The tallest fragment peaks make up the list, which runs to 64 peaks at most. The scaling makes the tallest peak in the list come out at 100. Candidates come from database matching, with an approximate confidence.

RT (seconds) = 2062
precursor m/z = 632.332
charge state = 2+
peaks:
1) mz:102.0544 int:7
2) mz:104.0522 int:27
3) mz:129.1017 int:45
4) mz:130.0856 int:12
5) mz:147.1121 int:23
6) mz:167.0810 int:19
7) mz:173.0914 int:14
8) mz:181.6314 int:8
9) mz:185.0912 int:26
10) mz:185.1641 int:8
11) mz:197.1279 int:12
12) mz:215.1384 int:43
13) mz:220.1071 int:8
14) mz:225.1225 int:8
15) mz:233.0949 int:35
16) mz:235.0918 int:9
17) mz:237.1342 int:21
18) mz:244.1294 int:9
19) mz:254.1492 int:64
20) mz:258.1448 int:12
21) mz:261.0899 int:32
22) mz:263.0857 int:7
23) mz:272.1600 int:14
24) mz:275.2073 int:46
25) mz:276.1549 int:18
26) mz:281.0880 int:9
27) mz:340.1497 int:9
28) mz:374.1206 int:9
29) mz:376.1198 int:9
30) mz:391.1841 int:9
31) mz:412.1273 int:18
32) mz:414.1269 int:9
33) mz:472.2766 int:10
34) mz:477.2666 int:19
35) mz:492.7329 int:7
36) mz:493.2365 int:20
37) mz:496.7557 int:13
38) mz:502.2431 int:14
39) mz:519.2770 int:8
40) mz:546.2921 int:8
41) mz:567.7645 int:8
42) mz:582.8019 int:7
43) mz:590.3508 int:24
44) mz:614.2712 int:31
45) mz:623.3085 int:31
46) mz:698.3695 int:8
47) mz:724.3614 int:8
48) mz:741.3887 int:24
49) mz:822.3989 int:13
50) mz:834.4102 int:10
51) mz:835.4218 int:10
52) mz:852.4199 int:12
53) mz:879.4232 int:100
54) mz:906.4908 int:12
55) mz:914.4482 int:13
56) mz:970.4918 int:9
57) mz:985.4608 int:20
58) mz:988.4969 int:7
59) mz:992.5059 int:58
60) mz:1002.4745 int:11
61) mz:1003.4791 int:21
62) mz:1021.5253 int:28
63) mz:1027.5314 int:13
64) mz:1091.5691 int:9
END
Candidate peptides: {"ATVLGSMEEAKK": 0.99}
Mods: none
Monoisotopic mass: 1262.6540 Da
Share of listed intensity explained: 39%
Stretches of unproven order: A1-T2, S6-A10
Annotated peaks:
147.1121,y1
275.2073,y2
822.3989,y7
879.4232,y8
992.5059,y9
496.7557,y9++
1091.5691,y10
546.2921,y10++
173.0914,b2
272.1600,b3
129.1017,y1-H2O
130.0856,y1-NH3
254.1492,b3-H2O
258.1448,internal LGS
102.0544,imm. E
104.0522,imm. M

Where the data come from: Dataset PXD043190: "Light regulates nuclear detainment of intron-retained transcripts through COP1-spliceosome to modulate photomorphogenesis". The material is from Arabidopsis thaliana. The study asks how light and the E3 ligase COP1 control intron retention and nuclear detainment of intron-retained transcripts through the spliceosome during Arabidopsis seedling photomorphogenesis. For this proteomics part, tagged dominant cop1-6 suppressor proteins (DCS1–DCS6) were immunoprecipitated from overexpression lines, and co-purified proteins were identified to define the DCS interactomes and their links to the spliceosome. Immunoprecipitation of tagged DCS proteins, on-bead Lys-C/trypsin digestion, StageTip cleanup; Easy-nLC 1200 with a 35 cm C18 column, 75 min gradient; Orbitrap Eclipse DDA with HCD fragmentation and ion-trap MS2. Conditions of this sample: genotype: DCS2 overexpression (YFP tag); treatment: immunoprecipitation bait DCS2 (YFP tag). Digestion: trypsin. The spectra were recorded with HCD fragmentation.